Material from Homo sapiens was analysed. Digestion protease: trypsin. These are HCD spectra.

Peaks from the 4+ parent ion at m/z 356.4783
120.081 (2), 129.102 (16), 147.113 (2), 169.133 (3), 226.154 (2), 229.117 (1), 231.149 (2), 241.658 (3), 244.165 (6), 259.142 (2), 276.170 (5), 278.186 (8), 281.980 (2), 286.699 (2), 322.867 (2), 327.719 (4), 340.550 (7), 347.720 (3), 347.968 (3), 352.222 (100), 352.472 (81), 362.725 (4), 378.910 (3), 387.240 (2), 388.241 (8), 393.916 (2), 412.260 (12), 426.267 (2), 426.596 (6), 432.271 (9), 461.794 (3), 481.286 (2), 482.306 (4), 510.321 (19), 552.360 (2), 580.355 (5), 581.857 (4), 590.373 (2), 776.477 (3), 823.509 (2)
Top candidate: KFKPVVQRPVPK (0.99)
Mods: none
Theoretical neutral mass: 1421.8871 Da
Bonds covered: 8 of 11
Protein: Protein cordon-bleu (COBL, O75128)
Position in protein: 1094-1105
Protein's organism: Homo sapiens
Measured neutral mass: 1421.884 Da
Order not shown by the fragments: Q7-V10
Peak labels:
F immonium: 120.08
y1-H2O+: 129.10
y1+: 147.11
y2-H2O+: 226.15
y2+: 244.17
b2-NH3+: 259.14
b2+: 276.17
y9+++: 340.55
precursor-NH3++++: 352.22
precursor-NH3++++ 13C: 352.47
y6++: 362.73
b3-NH3+: 387.24
b10+++: 393.92
y7++: 412.26
b11+++: 426.27
y11+++: 432.27
y8++: 461.79
int(VQRP): 481.29
y9++: 510.32
int(PVVQR): 580.36
b10-NH3++: 581.86
b10++: 590.37
y7+: 823.51